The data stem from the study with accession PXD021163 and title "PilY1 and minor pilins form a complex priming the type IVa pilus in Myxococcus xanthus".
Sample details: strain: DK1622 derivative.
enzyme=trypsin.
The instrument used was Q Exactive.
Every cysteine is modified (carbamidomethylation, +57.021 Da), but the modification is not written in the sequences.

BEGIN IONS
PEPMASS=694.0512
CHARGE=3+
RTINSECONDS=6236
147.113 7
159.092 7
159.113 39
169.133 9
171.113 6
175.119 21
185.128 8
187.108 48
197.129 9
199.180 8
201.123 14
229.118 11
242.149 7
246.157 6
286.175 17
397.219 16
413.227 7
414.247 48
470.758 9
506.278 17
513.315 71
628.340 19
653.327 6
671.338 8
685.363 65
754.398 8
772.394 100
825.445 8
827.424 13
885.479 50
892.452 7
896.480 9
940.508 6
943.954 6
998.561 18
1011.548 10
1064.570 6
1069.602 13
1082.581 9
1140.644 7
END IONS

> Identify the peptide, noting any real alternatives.
SVVEGAGAVGLAALLSGDVPAAR (prob. 0.99)

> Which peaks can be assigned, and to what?
y8 = 772.394, y5 = 513.315, y7 = 685.363, y9 = 885.479, b2 = 187.108, y4 = 414.247, a2 = 159.113, y1 = 175.119, y6 = 628.340, y10 = 998.561, b3 = 286.175, y4-NH3 = 397.219, internal LS = 201.123, b10 = 827.424, y11 = 1069.602, internal VE = 229.118, b12 = 1011.548, internal VP = 197.129, b13 = 1082.581, internal VP-CO = 169.133, internal LA = 185.128, b8 = 671.338, internal GLA = 242.149, y12 = 1140.644, b8-H2O = 653.327, b11 = 940.508, internal AV = 171.113, b13-H2O = 1064.570, y2 = 246.157

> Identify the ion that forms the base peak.
The peak at m/z 772.394 belongs to y8, i.e. the last 8 residues (SGDVPAAR), charge 1+.